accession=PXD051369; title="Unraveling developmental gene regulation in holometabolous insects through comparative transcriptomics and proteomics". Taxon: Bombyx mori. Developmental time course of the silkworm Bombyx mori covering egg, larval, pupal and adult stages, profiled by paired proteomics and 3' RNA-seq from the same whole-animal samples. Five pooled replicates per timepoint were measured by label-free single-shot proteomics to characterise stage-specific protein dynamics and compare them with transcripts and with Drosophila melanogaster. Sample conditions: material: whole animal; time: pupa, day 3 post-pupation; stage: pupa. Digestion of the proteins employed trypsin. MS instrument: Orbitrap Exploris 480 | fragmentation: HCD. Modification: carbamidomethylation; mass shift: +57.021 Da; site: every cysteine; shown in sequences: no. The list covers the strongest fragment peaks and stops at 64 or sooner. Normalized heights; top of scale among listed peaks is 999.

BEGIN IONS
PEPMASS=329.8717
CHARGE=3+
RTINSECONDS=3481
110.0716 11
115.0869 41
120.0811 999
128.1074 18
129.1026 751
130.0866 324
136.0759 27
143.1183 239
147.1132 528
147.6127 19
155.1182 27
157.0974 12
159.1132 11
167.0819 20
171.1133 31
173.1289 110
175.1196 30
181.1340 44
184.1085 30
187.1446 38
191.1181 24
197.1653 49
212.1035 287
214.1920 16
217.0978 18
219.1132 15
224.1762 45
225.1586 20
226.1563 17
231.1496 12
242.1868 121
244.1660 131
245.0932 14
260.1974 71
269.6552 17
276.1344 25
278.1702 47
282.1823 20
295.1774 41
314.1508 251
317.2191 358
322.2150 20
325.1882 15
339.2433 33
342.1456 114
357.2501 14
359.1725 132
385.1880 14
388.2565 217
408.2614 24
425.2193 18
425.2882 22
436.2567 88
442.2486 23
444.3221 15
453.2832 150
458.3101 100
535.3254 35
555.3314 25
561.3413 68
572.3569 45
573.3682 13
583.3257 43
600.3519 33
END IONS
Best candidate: KIPNFAGIK (0.99)
Modified residues: none; Formula: C47H78N12O11; Calculated mass: 986.5913 Da; Precursor mass error: +2.0 ppm; Explained intensity: 77%; Bonds covered: 7 of 8
Ion assignments: 120.0811 -> immonium F | 129.1026 -> y1-H2O | 130.0866 -> y1-NH3 | 143.1183 -> internal GI-CO | 147.1132 -> y1 | 159.1132 -> y3++ | 171.1133 -> internal GI | 184.1085 -> internal PN-CO | 191.1181 -> internal FA-CO | 212.1035 -> internal PN | 214.1920 -> a2 | 219.1132 -> internal FA | 224.1762 -> b2-H2O | 225.1586 -> b2-NH3 | 242.1868 -> b2 | 260.1974 -> y2 | 276.1344 -> internal FAG | 317.2191 -> y3 | 322.2150 -> b3-NH3 | 325.1882 -> y6++ | 339.2433 -> b3 | 359.1725 -> internal PNF | 388.2565 -> y4 | 425.2882 -> a4 | 436.2567 -> b4-NH3 | 453.2832 -> b4 | 535.3254 -> y5 | 572.3569 -> a5 | 583.3257 -> b5-NH3 | 600.3519 -> b5